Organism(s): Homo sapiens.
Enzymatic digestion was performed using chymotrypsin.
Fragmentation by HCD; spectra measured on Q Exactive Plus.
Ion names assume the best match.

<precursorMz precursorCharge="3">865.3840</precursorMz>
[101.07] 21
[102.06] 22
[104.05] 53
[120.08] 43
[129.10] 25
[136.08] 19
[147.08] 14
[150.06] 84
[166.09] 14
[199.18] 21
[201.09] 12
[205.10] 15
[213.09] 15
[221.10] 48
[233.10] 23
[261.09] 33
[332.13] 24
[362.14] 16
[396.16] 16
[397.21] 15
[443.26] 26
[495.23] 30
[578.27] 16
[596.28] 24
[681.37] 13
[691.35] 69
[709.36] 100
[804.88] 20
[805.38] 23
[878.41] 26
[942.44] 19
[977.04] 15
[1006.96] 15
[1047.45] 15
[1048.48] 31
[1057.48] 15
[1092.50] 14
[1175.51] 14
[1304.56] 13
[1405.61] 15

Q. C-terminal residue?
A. Methionine, i.e. M.

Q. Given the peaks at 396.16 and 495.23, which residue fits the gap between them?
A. That is a gap of 99.07, so it matches valine (V) (residue mass 99.07).

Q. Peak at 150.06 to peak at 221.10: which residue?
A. The separation is 71.04, consistent with alanine (A) at residue mass 71.04.

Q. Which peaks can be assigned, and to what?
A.
150.06 → y1
221.10 → y2
396.16 → b4
495.23 → b5
596.28 → b6
709.36 → b7
804.88 → b15++
878.41 → b16++
942.44 → b17++
1006.96 → b18++
1057.48 → b19++
332.13 → y3-H2O
578.27 → b6-H2O
691.35 → b7-H2O
1048.48 → b19-H2O++
681.37 → a7
201.09 → internal EA
205.10 → internal TM-CO
233.10 → internal TM
261.09 → internal ME
362.14 → internal ETM
101.07 → Imm-Q
102.06 → Imm-E
104.05 → Imm-M
120.08 → Imm-F
805.38 → b15++ isotope

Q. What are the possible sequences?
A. SNGHVTIPGQQDKDMFQETMEAM, probability 99%

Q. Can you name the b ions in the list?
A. b4, b5, b6, b7, b15, b16, b17, b18 and b19.

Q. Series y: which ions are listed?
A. y1 and y2.

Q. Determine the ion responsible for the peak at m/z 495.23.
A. What appears at m/z 495.23 is b5, namely the first 5 residues (SNGHV), charge 1+.

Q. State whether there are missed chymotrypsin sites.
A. 1 altogether: after F16.